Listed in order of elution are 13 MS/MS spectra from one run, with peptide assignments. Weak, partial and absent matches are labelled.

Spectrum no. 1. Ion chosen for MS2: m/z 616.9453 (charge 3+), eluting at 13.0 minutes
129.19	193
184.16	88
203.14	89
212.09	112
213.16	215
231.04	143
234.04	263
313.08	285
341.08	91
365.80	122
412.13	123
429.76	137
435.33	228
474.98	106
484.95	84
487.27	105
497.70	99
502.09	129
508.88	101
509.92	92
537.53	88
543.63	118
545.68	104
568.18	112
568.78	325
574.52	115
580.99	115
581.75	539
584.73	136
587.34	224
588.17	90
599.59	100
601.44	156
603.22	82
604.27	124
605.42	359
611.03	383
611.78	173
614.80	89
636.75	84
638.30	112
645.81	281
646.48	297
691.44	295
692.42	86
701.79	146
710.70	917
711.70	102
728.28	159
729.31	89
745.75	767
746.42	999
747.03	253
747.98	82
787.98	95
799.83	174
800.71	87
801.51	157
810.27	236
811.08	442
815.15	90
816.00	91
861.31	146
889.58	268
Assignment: AGTEAEEAARGN(deam)SPSGESK
P(correct): 0.70
Fragment matches: 234.04 y2, 604.27 y6, 691.44 y7, 581.75 y12++, 645.81 y13++, 710.70 y14++, 745.75 y15++, 861.31 y17++, 889.58 y18++, 129.19 b2, 611.03 precursor-H2O+++, 692.42 y7 iso1

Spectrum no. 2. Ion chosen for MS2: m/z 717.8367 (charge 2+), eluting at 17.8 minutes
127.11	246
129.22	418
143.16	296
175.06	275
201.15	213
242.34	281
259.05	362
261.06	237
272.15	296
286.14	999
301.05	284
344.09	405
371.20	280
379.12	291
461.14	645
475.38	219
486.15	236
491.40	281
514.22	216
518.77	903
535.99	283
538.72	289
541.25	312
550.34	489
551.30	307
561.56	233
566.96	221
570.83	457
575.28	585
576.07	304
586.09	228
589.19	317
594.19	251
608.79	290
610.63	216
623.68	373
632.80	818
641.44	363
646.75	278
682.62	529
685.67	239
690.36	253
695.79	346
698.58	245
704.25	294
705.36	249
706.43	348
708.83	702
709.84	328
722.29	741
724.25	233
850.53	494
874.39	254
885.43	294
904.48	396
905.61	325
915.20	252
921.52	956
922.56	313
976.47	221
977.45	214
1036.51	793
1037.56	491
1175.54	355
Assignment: AVDLN(deam)AKGDQSC(cam)R
P(correct): 0.99
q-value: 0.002
Fragment matches: 175.06 y1, 550.34 y4, 722.29 y6, 850.53 y7, 921.52 y8, 461.14 y8++, 1036.51 y9, 518.77 y9++, 575.28 y10++, 632.80 y11++, 682.62 y12++, 286.14 b3, 514.22 b5, 885.43 b9, 704.25 y6-H2O, 143.16 a2, 371.20 a4, 708.83 precursor-H2O++, 922.56 y8 iso1, 1037.56 y9 iso1

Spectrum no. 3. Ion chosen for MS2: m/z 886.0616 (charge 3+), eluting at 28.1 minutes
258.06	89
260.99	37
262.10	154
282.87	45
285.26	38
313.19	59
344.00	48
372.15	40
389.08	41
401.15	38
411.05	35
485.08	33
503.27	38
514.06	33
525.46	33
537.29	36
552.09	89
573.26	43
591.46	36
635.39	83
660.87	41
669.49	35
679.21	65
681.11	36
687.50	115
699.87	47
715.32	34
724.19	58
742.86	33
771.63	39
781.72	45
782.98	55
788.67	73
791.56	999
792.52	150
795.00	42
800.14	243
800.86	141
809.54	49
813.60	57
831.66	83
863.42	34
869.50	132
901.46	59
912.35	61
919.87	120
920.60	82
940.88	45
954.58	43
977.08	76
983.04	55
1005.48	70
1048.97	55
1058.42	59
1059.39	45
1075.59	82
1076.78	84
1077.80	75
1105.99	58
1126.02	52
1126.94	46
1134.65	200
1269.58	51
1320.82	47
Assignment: AGEMGGGSGNTGVPGASPAAEGN(-nh3)KNQDSR
P(correct): 0.30
Not ruled out: AGEMGGGSGNTGVPGASPAAEGNKN(-nh3)QDSR 0.30; AGEMGGGSGNTGVPGASPAAEGNKNQ(-nh3)DSR 0.10
Fragment matches for the leading candidate: 262.10 y2, 901.46 y8, 1269.58 y12, 635.39 y12++, 791.56 y16++, 919.87 y19++, 977.08 y20++, 1005.48 y21++, 1048.97 y22++, 1105.99 y24++, 1134.65 y25++, 800.86 y26+++, 258.06 b3, 389.08 b4, 503.27 b6, 1075.59 b13, 1076.78 b25++, 1058.42 b13-NH3, 869.50 y18++ or b21-H2O++, 1059.39 b13-NH3 iso1

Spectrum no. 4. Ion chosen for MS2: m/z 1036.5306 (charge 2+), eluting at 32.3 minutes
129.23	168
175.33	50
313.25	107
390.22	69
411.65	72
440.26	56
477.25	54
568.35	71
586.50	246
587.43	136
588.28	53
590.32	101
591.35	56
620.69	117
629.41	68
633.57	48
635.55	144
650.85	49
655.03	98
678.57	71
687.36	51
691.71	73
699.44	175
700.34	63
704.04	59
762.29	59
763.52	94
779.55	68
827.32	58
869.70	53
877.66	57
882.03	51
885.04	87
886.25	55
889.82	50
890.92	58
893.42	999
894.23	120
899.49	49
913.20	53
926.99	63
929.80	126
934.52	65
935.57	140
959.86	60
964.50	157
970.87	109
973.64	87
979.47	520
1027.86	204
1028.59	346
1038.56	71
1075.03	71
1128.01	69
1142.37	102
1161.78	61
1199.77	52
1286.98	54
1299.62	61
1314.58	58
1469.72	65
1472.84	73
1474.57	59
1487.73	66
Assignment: N(deam)GDPSKGETNTATVLPVKDK
P(correct): 0.65
Fragment matches: 390.22 y3, 586.50 y5, 699.44 y6, 899.49 y8, 970.87 y9, 1286.98 y12, 1472.84 y14, 893.42 y17++, 979.47 y19++, 129.23 y1-H2O, 568.35 y5-H2O, 1469.72 b15-NH3, 629.41 a7, 1027.86 precursor-H2O++, 700.34 y6 iso1

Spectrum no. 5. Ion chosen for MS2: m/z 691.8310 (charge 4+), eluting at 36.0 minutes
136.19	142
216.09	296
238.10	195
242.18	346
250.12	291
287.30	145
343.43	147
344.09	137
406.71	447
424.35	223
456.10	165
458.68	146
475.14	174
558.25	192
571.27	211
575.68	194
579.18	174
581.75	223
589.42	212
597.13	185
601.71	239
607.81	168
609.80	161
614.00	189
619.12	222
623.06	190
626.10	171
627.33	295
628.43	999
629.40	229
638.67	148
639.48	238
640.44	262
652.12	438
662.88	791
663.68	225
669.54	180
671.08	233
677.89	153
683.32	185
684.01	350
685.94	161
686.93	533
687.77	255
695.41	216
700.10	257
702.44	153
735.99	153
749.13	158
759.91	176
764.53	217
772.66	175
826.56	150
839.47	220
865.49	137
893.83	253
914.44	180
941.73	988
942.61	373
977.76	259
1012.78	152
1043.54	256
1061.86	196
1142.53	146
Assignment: NTAGGDQPAAPGTVGAMN(deam)AAGHDQKLGEK
P(correct): 0.50
Not ruled out: NTAGGDQPAAPGTVGAMNAAGHDQ(deam)KLGEK 0.10
Fragment matches for the leading candidate: 702.44 y6, 735.99 y14++, 764.53 y15++, 941.73 y19++, 628.43 y19+++, 652.12 y20+++, 1012.78 y21++, 216.09 b2, 287.30 b3, 344.09 b4, 406.71 b9++, 683.32 b16++, 749.13 b17++, 627.33 b7-NH3

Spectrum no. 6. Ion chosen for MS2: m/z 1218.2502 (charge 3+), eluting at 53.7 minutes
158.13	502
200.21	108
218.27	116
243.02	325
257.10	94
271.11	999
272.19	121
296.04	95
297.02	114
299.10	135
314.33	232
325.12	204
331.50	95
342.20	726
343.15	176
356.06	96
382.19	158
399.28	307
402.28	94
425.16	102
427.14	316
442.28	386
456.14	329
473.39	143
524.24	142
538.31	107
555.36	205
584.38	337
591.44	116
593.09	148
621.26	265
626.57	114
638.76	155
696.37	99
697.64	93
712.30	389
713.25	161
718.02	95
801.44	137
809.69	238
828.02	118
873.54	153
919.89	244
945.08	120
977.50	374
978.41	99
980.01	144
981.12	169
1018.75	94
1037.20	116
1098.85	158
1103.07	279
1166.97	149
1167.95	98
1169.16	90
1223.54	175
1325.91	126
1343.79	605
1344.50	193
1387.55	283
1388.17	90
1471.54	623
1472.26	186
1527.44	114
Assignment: (carb)-NLAGGQQPASPGTVGAMNNVGAGQGVGNKPGSDQTSSAK
P(correct): 0.40
Fragment matches: 218.27 y2, 621.26 y6, 977.50 y10, 638.76 y13++, 873.54 y19++, 980.01 y21++, 1037.20 y22++, 1166.97 y25++, 1343.79 y29++, 1471.54 y32++, 158.13 b1, 271.11 b2, 342.20 b3, 399.28 b4, 456.14 b5, 584.38 b6, 712.30 b7, 1018.75 b22++, 325.12 b3-NH3, 382.19 b4-NH3, 243.02 a2, 314.33 a3, 200.21 y2-H2O or b4++, 809.69 y17++ or b8, 1387.55 b30++ or y30++, 713.25 b7 iso1, 978.41 y10 iso1

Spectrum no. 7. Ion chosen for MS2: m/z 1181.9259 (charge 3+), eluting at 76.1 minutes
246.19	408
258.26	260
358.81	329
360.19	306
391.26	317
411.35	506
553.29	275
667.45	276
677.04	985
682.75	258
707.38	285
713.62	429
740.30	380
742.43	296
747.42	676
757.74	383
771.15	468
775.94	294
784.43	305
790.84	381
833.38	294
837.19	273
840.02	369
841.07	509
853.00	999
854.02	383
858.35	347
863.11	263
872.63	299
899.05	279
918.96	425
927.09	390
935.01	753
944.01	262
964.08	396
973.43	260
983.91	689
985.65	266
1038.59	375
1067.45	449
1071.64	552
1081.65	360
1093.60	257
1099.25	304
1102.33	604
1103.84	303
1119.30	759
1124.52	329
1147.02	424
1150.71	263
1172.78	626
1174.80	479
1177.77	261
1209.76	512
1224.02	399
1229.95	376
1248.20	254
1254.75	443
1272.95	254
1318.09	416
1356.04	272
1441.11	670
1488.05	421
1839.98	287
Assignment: QSAAASLKPFEPAGQGALLPGANLQGASEIDEM(ox)TR as its M+2 isotope
P(correct): 0.45
Fragment matches: 667.45 y5, 1067.45 y9, 1124.52 y10, 775.94 y14++, 853.00 y16++, 1038.59 y30+++, 742.43 b15++, 771.15 b16++, 863.11 b18++, 1209.76 b25++, 258.26 y2-H2O, 973.43 a10, 740.30 y13++ or b8-NH3

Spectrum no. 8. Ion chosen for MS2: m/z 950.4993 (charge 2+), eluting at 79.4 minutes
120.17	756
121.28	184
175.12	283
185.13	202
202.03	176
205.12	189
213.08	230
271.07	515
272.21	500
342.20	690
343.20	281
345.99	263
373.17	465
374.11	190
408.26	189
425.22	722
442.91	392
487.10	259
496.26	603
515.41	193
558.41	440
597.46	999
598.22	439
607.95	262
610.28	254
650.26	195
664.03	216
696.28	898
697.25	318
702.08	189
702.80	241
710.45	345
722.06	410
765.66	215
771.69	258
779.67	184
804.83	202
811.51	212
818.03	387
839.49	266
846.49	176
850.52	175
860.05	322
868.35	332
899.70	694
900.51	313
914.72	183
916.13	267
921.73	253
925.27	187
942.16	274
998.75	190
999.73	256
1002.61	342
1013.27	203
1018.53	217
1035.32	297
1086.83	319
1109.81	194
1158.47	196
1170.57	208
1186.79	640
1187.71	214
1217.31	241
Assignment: (carb)-NLATATVTSVQNVANTPR
P(correct): 0.90
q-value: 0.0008
Fragment matches: 175.12 y1, 373.17 y3, 487.10 y4, 558.41 y5, 899.70 y8, 998.75 y9, 1186.79 y11, 271.07 b2, 342.20 b3, 425.22 b4-H2O, 496.26 b5-H2O, 597.46 b6-H2O, 696.28 b7-H2O, 697.25 b7-H2O iso1, 900.51 y8 iso1, 1187.71 y11 iso1

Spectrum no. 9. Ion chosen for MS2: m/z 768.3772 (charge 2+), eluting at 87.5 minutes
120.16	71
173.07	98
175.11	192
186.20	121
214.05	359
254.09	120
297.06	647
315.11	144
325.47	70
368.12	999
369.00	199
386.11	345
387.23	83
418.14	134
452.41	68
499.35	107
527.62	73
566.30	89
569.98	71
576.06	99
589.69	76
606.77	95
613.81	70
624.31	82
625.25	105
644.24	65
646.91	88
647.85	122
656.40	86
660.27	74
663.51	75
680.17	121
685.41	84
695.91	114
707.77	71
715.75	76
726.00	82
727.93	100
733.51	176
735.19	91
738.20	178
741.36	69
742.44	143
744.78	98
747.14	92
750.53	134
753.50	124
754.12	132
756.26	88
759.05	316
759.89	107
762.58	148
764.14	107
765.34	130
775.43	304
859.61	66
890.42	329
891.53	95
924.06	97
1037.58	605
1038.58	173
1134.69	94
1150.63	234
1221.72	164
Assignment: (carb)-AVTALFDNQDTAAR
P(correct): 0.85
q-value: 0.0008
Fragment matches: 175.11 y1, 418.14 y4, 775.43 y7, 890.42 y8, 1037.58 y9, 1150.63 y10, 576.06 y10++, 1221.72 y11, 214.05 b2, 315.11 b3, 386.11 b4, 499.35 b5, 644.24 y6-NH3, 297.06 b3-H2O, 368.12 b4-H2O, 186.20 a2, 759.05 precursor-H2O++, 120.16 immonium F, 369.00 b4-H2O iso1, 387.23 b4 iso1, 891.53 y8 iso1, 1038.58 y9 iso1

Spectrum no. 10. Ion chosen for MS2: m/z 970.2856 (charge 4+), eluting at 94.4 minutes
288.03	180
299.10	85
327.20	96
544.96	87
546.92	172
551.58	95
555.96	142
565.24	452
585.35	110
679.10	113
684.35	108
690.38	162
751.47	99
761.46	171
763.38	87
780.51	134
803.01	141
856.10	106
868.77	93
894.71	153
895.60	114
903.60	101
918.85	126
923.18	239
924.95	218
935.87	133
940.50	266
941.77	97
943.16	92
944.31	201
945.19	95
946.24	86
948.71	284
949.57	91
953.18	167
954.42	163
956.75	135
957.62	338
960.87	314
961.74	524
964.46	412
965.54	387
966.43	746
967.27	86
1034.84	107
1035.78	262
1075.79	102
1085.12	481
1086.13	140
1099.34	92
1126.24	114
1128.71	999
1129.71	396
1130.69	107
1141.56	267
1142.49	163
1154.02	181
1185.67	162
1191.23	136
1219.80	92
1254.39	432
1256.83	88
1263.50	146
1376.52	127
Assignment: VLTEAAVN(deam)GKVDTLDGLKENVIVGSLIPAGTGSLAADIR
P(correct): 0.40
Not ruled out: VLTEAAVNGKVDTLDGLKEN(deam)VIVGSLIPAGTGSLAADIR 0.25
Fragment matches for the leading candidate: 903.60 y9, 960.87 y10, 1128.71 y12, 856.10 y18++, 585.35 b6, 684.35 b7, 1141.56 b22++, 761.46 b22+++, 1075.79 b21-H2O++, 1129.71 y12 iso1

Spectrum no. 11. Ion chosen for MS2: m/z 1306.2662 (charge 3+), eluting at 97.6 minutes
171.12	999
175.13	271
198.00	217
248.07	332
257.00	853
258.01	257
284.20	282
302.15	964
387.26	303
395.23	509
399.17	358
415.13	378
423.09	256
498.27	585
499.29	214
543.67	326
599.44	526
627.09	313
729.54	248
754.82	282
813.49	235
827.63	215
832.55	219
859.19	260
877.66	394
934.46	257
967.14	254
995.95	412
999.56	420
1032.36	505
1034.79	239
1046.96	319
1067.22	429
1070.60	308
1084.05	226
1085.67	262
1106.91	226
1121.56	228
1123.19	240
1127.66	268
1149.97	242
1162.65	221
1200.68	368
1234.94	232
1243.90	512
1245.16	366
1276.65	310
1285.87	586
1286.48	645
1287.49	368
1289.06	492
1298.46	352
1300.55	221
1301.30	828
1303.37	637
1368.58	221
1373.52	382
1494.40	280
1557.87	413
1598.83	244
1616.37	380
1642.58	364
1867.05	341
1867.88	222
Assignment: VAMLTTADQDGTLNSRPMWNNEIDEN(deam)GDVWFFTK
P(correct): 0.65
Not ruled out: VAMLTTADQDGTLNSRPMWNN(deam)EIDENGDVWFFTK 0.05; VAMLTTADQDGTLNSRPMWN(deam)NEIDENGDVWFFTK 0.05
Fragment matches for the leading candidate: 248.07 y2, 395.23 y3, 198.00 y3++, 827.63 y6, 999.56 y8, 1243.90 y20++, 1557.87 y26++, 171.12 b2, 302.15 b3, 415.13 b4, 284.20 b3-H2O, 498.27 b5-H2O, 877.66 b17-H2O++, 1149.97 b21-H2O++, 499.29 b5-H2O iso1

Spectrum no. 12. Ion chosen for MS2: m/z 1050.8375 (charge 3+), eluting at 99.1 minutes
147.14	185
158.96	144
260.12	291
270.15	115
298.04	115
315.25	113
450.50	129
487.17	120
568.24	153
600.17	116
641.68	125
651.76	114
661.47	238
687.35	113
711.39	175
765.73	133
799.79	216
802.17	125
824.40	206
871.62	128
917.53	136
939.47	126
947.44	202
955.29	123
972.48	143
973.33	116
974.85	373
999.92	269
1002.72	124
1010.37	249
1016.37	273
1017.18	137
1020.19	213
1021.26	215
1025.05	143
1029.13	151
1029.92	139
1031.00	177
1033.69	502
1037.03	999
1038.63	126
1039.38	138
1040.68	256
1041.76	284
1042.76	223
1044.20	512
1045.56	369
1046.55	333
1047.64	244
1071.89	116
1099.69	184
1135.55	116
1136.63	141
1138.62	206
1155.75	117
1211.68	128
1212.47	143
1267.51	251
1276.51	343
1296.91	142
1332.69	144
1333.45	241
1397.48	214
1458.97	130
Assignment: not identified

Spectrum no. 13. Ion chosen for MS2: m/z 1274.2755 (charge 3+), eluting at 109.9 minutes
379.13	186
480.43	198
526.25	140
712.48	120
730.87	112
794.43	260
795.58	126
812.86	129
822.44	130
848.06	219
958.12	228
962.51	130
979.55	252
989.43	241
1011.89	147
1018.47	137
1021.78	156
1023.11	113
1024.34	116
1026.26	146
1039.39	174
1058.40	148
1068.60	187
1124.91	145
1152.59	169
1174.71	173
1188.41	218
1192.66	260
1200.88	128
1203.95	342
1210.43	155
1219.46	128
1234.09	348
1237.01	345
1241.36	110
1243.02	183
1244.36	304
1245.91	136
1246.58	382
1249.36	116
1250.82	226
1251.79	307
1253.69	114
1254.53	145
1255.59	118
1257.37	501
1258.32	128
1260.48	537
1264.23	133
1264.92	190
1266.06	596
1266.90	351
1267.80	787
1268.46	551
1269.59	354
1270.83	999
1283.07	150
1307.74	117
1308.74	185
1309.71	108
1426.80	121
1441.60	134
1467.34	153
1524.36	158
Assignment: N(deam)TYANHAFENFEIAAYESLLTIGEAAGQGGSLTGFR
P(correct): 0.25
Not ruled out: NTYAN(deam)HAFENFEIAAYESLLTIGEAAGQGGSLTGFR 0.25; NTYANHAFEN(deam)FEIAAYESLLTIGEAAGQGGSLTGFR 0.20
Fragment matches for the leading candidate: 379.13 y3, 480.43 y4, 794.43 y8, 979.55 y10, 1250.82 y13, 1307.74 y14, 848.06 b15++, 962.51 y10-NH3, 1268.46 precursor-H2O+++, 795.58 y8 iso1

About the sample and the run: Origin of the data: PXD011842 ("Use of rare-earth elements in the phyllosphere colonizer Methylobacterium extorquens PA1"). Organism(s): Methylorubrum extorquens PA1. Recorded for this sample: strain: PA1; material: bacterial cells; setting: in planta (Arabidopsis thaliana phyllosphere). Digestion was done with trypsin. How were the spectra acquired? On Orbitrap Fusion, using HCD. MS2 resolution: low (0.5 m/z tolerance).